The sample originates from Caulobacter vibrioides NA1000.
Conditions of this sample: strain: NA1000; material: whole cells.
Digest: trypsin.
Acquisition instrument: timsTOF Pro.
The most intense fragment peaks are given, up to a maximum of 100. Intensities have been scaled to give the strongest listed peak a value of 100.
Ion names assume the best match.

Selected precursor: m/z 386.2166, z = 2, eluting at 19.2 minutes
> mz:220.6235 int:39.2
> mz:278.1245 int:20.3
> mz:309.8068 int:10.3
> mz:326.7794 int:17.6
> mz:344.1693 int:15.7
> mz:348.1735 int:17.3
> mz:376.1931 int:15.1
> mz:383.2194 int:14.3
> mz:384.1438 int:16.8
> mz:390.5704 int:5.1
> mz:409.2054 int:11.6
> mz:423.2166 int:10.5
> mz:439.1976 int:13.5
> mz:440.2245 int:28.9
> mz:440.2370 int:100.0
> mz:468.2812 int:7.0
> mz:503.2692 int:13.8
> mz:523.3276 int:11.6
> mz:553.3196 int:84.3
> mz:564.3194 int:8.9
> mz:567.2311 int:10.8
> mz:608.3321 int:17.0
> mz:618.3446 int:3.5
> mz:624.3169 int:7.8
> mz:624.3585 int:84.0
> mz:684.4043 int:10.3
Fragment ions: 383.2194 = y3, 440.2370 = y4, 220.6235 = y4++, 553.3196 = y5, 624.3585 = y6, 423.2166 = y4-NH3
Likeliest peptide: FAIGAHR, confident
Mods: none | Chemical formula: C35H54N12O8 | Bond coverage: 4 of 6 | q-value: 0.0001 | Source protein: UvrABC system protein C (uvrC, Q9A4F3) | Location: 569-575 | Protein's organism: Caulobacter vibrioides | Observed mass: 770.419 Da